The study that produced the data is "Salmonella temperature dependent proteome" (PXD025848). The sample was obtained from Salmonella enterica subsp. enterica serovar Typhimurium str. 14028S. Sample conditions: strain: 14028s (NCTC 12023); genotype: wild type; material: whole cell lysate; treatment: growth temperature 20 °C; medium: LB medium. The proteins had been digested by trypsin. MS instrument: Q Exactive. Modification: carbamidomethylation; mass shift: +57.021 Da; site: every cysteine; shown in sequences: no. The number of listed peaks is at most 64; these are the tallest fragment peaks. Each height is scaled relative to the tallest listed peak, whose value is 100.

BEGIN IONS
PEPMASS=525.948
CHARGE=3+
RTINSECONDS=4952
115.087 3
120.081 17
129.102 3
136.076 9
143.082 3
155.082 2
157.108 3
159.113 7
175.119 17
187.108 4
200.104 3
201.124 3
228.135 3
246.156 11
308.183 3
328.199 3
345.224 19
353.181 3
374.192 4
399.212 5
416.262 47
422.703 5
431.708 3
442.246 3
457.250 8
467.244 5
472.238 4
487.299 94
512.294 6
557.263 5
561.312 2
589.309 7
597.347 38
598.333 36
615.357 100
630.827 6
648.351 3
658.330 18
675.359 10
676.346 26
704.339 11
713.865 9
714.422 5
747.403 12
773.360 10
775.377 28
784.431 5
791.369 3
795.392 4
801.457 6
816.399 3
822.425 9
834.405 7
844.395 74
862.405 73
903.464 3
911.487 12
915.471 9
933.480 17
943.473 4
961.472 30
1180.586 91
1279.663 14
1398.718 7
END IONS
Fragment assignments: 115.087 [internal AA-CO], 120.081 [F immonium], 143.082 [internal AA], 157.108 [y(1)-H2O+], 159.113 [internal SV-CO], 175.119 [y(1)+], 187.108 [internal SV], 200.104 [internal QA], 228.135 [internal VQ], 246.156 [y(2)+], 308.183 [y(6)++], 328.199 [y(3)-NH3+], 345.224 [y(3)+], 416.262 [y(4)+], 422.703 [b(8)-H2O++], 431.708 [b(8)++], 442.246 [b(4)+], 472.238 [b(9)-H2O++], 487.299 [y(5)+], 557.263 [b(5)+], 598.333 [y(6)-NH3+], 615.357 [y(6)+], 676.346 [a(6)+], 704.339 [b(6)+], 714.422 [y(7)+], 775.377 [b(7)+], 784.431 [y(8)-NH3+], 801.457 [y(8)+], 844.395 [b(8)-H2O+], 862.405 [b(8)+], 933.480 [a(9)+], 943.473 [b(9)-H2O+], 961.472 [b(9)+]
Peptide call: ADVRDFASVQAAVAR (0.99)
Modified residues: none
Monoisotopic mass: 1574.8165 Da
Cleavages seen: 11 of 14
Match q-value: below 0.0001
Further peaks fit a co-eluting peptide: RPPGREAFPGDVFYLHSR (4+), giving 399.212 [y(3)+], 512.294 [y(4)+], 675.359 [y(5)+], 822.425 [y(6)+], 911.487 [b(8)+], 1180.586 [b(11)+], 1279.663 [b(12)+]